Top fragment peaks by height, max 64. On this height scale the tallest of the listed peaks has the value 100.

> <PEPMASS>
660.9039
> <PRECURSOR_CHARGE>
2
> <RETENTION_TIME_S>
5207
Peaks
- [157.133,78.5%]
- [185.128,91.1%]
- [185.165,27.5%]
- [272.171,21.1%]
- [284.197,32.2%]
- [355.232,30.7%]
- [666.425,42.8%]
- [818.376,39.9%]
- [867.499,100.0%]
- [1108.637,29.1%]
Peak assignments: internal-AL-CO 157.133, internal-AL 185.128, a2+ 185.165, y2+ 272.171, b3+ 284.197, b4+ 355.232, y6+ 666.425, y8+ 867.499, y11+ 1108.637
Proposed peptides: {"LVAAVSNPALLPR": "99%"}
Chemical formula: C60H105N17O16
Error: +0.5 ppm
Intensity explained: 92%
Backbone bonds with an ion: 6 of 12
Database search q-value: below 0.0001
Protein match: Glycosyl hydrolase family 13 catalytic domain-containing protein (CHLRE_17g698850v5, A0A2K3CNS4)
Protein's organism: Chlamydomonas reinhardtii
Measured neutral mass: 1319.793 Da

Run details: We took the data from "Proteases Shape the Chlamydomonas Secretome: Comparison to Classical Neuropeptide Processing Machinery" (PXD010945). Organism: Chlamydomonas reinhardtii. The digestion used trypsin. The mass spectrometer used for acquisition was Orbitrap Fusion.